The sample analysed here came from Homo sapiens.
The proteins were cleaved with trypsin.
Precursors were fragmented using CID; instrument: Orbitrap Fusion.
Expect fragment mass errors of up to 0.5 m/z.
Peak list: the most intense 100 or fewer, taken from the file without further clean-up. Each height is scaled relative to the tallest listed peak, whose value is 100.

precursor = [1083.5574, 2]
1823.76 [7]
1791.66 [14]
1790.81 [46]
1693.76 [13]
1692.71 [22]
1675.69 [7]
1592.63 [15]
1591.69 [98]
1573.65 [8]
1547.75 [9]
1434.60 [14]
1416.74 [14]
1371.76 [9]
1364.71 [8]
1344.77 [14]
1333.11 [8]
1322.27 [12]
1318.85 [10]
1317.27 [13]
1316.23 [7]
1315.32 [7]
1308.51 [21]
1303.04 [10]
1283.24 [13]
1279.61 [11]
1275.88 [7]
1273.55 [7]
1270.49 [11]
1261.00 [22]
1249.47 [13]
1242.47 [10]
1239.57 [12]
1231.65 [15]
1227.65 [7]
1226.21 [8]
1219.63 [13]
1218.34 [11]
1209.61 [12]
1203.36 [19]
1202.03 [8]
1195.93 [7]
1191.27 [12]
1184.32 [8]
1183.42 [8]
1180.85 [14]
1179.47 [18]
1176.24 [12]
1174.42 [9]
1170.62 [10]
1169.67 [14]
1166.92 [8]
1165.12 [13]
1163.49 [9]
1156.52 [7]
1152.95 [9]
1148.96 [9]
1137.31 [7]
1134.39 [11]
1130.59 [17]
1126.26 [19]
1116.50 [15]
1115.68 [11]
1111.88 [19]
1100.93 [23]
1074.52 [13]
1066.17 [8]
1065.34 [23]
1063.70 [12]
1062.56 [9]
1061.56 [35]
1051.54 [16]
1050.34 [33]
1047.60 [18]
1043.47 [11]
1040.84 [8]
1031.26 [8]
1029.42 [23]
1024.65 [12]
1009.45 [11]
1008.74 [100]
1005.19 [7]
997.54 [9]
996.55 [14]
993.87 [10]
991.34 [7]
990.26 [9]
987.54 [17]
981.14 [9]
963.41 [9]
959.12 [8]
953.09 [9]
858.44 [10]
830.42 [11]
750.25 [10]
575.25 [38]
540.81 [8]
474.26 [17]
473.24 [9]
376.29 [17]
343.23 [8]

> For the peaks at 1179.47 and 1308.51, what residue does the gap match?
gap=129.04; residue=glutamate (E); residue mass=129.04

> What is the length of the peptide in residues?
Residue count: 14.

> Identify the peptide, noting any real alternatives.
1. (+229.16)-LMTPWEESNVMQDK(+229.16) - 99%

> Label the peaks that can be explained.
343.23 = b1 | 376.29 = y1 | 473.24 = y2-H2O | 474.26 = b2 | 575.25 = b3 | 750.25 = y4 | 830.42 = a5 | 858.44 = b5 | 963.41 = y6 | 987.54 = b6 | 1050.34 = y7 | 1074.52 = prec-H2O++ | 1116.50 = b7 | 1179.47 = y8 | 1308.51 = y9 | 1416.74 = b10 | 1547.75 = b11 | 1573.65 = y11-H2O | 1591.69 = y11 | 1592.63 = y11 isotope | 1692.71 = y12 | 1693.76 = y12 isotope | 1790.81 = b13 | 1791.66 = b13 isotope | 1823.76 = y13

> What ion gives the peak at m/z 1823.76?
m/z 1823.76 represents y13, namely the last 13 residues (MTPWEESNVMQDK), charge 1+.